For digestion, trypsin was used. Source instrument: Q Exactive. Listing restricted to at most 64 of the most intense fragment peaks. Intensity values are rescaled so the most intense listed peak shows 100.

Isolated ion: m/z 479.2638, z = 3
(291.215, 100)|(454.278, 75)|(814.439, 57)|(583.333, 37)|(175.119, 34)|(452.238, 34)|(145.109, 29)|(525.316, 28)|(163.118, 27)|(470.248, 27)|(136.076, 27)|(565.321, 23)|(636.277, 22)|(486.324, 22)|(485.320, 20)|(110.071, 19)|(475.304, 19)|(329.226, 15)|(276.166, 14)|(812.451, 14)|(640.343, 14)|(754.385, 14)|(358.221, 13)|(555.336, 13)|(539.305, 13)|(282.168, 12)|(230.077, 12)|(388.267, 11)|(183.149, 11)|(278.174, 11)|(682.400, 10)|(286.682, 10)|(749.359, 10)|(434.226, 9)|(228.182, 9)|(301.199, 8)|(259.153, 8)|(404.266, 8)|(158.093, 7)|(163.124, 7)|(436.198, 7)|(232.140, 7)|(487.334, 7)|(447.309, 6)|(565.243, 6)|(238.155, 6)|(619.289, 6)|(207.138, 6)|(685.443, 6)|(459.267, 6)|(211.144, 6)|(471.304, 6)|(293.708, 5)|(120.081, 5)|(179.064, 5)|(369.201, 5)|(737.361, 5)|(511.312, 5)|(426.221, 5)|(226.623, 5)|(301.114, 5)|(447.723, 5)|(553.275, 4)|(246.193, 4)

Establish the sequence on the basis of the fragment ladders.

Converting the precursor at m/z 479.2638 (3+) to neutral mass gives 1434.770 Da.

y series (read from the C-terminus; start 19.018, water plus a proton):
y1 291.215: +272.197 = K(+144.10)
y2 454.278: +163.063 = Y
y3 525.316: +71.038 = A
y4 640.343: +115.027 = D
y5 754.385: +114.042 = N
Last y ion to whole peptide (MH+): 681.39 = a gap that this step does not resolve

From the N-terminus, the b series, with one proton (1.007) as its origin:
b1 282.168: +281.161 = H with the terminal +144.10
b2 369.201: +87.033 = S
b3 470.248: +101.047 = T
b4 583.333: +113.085 = L/I
b5 682.400: +99.067 = V

The matched sequence, (+144.10)-HSTLVNDAYK(+144.10), has a theoretical mass of 1434.771 Da. Telling L from I takes more than these masses.

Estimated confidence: firm, 99%
Ions assigned: 110.071 imm H, 136.076 imm Y, 145.109 cleaved tag, 226.623 b3-H2O++, 230.077 internal-ND, 282.168 b1, 291.215 y1, 301.114 internal-NDA, 369.201 b2, 447.723 b7-NH3++, 452.238 b3-H2O, 454.278 y2, 470.248 b3, 525.316 y3, 555.336 a4, 565.321 b4-H2O, 583.333 b4, 640.343 y4, 682.400 b5, 737.361 y5-NH3, 754.385 y5